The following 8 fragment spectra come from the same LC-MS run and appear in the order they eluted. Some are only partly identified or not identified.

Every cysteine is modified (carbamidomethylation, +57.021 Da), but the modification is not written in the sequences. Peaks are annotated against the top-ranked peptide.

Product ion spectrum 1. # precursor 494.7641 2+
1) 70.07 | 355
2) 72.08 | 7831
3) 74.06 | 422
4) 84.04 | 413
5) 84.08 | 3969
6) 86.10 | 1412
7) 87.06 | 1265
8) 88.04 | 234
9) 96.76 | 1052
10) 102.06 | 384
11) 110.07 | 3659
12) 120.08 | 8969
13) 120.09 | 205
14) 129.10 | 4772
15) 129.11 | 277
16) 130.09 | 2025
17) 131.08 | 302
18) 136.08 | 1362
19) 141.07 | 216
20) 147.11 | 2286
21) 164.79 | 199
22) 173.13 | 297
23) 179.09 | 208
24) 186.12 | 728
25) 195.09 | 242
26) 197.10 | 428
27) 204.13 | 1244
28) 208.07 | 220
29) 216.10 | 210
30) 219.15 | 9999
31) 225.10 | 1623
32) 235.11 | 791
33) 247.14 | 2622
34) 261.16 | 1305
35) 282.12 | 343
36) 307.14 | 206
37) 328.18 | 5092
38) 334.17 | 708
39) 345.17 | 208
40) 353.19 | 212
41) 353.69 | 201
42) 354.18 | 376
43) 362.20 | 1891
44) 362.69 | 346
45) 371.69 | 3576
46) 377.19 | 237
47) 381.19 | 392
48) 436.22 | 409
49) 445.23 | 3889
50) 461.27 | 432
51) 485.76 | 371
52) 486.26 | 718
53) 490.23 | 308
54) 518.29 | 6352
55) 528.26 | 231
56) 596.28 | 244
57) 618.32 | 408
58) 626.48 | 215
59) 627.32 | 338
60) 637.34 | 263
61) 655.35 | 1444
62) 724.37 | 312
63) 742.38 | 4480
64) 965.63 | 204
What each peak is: none
Likeliest peptide: not identified

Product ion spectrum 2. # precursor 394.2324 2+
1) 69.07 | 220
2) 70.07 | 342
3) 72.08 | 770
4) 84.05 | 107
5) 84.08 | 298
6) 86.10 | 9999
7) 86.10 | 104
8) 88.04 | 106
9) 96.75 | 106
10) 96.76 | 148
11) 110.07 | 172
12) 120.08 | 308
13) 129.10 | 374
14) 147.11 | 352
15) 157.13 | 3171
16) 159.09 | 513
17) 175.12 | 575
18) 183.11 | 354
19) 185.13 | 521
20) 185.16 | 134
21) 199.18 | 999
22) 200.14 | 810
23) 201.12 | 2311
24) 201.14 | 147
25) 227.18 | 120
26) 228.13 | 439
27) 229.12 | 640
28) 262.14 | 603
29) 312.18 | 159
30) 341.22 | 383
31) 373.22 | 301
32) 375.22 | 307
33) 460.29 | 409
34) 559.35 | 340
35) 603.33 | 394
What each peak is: 147.11 y1 +K, 262.14 y2 +D, 375.22 y3 +L, 603.33 y5 +DL, 185.13 b2 +AL, 129.10 y1-H2O, 157.13 a2, 199.18 int. LL-CO, 201.12 int. LD-CO, 227.18 int. LL, 229.12 int. LD, 84.08 Imm-K-NH3, 86.10 Imm-L/I, 88.04 Imm-D
Likeliest peptide: ALDLLDK 0.25 / AIDLIDK 0.25
The I/L forms fit the peaks equally well.

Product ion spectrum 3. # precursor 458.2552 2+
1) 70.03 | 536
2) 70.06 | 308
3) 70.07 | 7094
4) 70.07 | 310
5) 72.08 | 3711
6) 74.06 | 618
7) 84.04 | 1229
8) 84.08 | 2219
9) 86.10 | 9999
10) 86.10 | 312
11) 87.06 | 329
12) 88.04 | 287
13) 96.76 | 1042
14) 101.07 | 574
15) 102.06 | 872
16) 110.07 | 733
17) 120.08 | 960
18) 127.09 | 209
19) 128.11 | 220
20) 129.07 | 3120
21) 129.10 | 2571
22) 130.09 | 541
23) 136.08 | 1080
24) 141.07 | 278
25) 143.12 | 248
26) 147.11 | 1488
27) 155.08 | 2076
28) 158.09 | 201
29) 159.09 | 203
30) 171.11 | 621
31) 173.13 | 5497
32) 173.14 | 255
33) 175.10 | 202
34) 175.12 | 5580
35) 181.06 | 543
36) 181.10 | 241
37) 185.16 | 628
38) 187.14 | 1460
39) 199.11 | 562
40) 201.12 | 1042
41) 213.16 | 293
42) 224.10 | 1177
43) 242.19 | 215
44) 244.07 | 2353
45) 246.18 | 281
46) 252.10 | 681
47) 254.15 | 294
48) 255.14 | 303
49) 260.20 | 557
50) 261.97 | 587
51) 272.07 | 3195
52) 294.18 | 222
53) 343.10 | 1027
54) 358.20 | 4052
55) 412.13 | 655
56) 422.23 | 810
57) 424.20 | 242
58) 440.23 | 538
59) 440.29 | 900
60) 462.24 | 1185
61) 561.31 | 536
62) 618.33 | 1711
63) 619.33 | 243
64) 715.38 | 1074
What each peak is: 175.12 y1 +R, 462.24 y3 +WT, 561.31 y4 +V, 618.33 y5 +G, 715.38 y6 +P, 358.20 y6 2+, 201.12 b2 +SI, 158.09 y1-NH3, 173.13 a2, 127.09 int. PG-CO, 155.08 int. PG, 254.15 int. PGV, 70.07 Imm-P, 72.08 Imm-V, 74.06 Imm-T, 86.10 Imm-L/I, 159.09 Imm-W
Likeliest peptide: SIPGVWTR 0.75

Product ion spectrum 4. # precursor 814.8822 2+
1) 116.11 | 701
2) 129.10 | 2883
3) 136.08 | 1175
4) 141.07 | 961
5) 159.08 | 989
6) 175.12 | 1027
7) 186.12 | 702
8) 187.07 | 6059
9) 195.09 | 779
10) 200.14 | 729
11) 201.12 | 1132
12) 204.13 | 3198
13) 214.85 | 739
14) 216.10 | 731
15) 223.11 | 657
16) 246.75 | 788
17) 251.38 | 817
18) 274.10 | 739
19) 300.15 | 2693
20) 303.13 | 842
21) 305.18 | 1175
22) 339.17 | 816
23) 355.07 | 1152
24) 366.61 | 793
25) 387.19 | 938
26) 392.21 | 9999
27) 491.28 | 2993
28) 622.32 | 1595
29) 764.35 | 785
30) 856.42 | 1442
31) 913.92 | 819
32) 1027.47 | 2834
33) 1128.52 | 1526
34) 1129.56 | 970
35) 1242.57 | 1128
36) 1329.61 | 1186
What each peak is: none
Likeliest peptide: unidentified

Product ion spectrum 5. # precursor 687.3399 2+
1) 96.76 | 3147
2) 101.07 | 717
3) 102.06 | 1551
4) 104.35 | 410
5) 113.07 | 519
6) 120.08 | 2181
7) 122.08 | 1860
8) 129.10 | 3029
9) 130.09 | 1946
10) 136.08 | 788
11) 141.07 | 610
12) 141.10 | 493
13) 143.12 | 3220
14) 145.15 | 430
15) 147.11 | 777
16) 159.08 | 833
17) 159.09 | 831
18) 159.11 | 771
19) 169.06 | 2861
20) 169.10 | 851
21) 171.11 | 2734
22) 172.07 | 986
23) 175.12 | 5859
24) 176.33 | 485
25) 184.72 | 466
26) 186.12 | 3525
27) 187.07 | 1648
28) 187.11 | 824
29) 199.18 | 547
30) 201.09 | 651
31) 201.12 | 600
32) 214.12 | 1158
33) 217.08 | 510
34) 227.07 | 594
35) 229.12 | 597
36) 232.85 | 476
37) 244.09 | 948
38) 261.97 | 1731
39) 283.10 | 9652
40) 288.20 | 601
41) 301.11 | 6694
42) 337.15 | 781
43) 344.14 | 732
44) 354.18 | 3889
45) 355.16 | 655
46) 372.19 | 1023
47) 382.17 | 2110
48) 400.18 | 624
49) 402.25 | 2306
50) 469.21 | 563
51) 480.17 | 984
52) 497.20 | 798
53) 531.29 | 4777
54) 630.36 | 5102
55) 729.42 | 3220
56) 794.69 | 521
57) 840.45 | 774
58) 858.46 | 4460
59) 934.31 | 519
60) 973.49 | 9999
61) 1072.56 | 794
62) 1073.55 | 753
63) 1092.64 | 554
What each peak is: none
Likeliest peptide: no peptide assigned
A peptide near this m/z would explain some peaks: EGNVDEVVENLR, 2+, precursor 686.84. Ions: 175.12 y1, 187.07 b2, 288.20 y2, 301.11 b3, 402.25 y3, 531.29 y4, 630.36 y5, 729.42 y6, 858.46 y7, 973.49 y8, 1072.56 y9

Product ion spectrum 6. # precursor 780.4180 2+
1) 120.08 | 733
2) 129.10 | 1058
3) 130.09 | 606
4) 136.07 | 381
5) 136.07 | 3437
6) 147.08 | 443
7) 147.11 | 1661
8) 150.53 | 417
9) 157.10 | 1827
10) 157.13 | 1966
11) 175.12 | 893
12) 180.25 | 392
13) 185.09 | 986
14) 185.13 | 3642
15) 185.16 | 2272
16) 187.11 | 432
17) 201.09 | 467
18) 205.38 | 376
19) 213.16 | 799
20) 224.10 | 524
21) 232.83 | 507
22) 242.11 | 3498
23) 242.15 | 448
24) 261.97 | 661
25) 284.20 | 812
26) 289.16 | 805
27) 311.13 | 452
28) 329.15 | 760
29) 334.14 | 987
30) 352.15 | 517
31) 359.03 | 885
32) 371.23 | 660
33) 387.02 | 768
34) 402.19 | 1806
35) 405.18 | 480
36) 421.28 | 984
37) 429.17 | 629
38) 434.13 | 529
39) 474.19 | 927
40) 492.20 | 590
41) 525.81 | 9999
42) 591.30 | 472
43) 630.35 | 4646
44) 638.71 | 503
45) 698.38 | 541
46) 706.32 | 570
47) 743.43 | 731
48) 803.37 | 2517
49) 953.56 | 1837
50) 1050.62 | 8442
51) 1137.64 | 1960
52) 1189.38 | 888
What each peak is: 147.11 y1 +K, 630.35 y6, 743.43 y7 +L, 953.56 y9 +PI, 1050.62 y10 +P, 525.81 y10 2+, 1137.64 y11 +S, 129.10 y1-H2O, 130.09 y1-NH3, 242.11 b3-H2O, 405.18 b4-H2O, 492.20 b5-H2O, 157.10 int. SP-CO, 185.09 int. SP, 334.14 int. STY-H2O, 352.15 int. STY, 421.28 int. PPIL, 136.07 Imm-Y
Likeliest peptide: ASTYSPPILPVDTAK 0.90
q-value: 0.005; Source protein: Sodium channel and clathrin linker 1 (TRIADDRAFT_56156, B3RXC0)

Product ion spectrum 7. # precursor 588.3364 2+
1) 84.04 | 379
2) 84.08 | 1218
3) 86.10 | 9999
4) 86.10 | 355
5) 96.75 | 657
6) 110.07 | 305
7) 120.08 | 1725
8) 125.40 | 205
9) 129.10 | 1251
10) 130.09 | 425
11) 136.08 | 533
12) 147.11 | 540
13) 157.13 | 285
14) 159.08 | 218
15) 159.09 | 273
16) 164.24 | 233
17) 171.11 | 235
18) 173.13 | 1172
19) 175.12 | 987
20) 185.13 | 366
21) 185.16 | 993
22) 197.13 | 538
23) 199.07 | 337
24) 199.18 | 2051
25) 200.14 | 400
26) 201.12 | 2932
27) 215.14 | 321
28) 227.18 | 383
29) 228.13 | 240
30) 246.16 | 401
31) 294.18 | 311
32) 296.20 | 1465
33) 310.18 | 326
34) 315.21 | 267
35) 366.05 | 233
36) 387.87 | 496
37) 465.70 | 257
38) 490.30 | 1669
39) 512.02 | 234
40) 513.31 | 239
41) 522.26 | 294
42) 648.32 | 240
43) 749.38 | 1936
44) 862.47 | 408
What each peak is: 147.11 y1 +K, 294.18 y2 +F, 490.30 y4 +PV, 749.38 y7 +SGD, 862.47 y8 +I, 201.12 b2 +LS, 129.10 y1-H2O, 130.09 y1-NH3, 296.20 b3-H2O, 173.13 a2, 197.13 int. PV, 199.18 int. LI-CO, 227.18 int. LI, 84.08 Imm-K-NH3, 86.10 Imm-L/I, 120.08 Imm-F
Likeliest peptide: LSLISGDPVFK 0.90
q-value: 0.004; Source protein: C2 NT-type domain-containing protein (TRIADDRAFT_63641, B3RNT5)

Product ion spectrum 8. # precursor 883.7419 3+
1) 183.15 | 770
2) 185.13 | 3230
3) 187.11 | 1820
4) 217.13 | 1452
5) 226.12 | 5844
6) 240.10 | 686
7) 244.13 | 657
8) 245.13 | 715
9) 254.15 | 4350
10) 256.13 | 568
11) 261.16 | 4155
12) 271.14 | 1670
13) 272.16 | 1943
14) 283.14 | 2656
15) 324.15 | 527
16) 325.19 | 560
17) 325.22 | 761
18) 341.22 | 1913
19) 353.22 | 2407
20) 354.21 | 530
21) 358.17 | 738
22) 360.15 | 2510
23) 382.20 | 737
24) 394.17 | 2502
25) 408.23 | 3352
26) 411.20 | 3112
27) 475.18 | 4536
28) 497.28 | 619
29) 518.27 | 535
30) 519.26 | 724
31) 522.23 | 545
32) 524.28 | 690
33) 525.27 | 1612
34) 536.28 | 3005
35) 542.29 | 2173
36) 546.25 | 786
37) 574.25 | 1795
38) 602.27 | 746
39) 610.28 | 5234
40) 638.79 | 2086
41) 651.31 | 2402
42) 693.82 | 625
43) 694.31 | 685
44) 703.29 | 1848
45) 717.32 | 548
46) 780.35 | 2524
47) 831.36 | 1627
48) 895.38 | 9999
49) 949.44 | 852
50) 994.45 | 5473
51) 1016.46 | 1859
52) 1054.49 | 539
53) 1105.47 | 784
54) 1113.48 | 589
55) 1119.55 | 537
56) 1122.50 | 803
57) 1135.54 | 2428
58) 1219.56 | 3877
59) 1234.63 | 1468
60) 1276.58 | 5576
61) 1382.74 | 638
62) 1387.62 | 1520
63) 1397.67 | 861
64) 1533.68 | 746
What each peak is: none
Likeliest peptide: none found

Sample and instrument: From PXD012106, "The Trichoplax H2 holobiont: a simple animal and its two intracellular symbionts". Organism of origin: Trichoplax sp. H2. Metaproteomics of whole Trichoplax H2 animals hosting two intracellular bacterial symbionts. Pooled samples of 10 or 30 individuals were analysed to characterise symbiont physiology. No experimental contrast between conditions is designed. Sample details: material: whole animals. Proteolytic enzyme: trypsin. Run on Q Exactive, fragmented with HCD.